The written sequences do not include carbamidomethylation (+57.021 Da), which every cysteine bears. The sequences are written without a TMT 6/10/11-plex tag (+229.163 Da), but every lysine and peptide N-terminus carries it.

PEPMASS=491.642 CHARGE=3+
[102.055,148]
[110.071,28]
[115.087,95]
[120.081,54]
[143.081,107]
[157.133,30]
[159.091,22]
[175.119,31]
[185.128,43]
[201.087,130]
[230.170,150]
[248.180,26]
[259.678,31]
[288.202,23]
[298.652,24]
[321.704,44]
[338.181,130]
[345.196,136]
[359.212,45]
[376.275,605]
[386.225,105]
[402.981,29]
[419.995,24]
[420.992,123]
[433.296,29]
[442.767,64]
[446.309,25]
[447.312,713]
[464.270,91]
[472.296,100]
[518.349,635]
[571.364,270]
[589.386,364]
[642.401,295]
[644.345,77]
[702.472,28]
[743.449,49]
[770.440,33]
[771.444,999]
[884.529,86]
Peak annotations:
376.275: y1+
447.312: y2+
518.349: y3+
259.678: y3++
589.386: y4+
702.472: y5+
359.212: b1+
472.296: b2+
571.364: b3+
642.401: b4+
771.444: b5+
884.529: b6+
743.449: a5+
115.087: internal-AA-CO
143.081: internal-AA
157.133: internal-IA-CO
185.128: internal-IA
201.087: internal-AE
102.055: Imm-E
230.170: intact tag
Ranked matches:
#1 ELVAEIAAAK - confident
Modified residues: only the fixed ones
Formula: C61[13C]8H119N13[15N]2O19
Calculated mass: 1471.9016 Da
Explained intensity: 81%
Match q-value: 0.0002
Measured neutral mass: 1471.904 Da

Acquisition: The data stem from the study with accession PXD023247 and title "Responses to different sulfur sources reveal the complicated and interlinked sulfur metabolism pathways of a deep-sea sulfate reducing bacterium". Sample from Oceanidesulfovibrio marinus. The protein sample was treated with trypsin for digestion. Recorded with HCD fragmentation (instrument: Q Exactive Plus).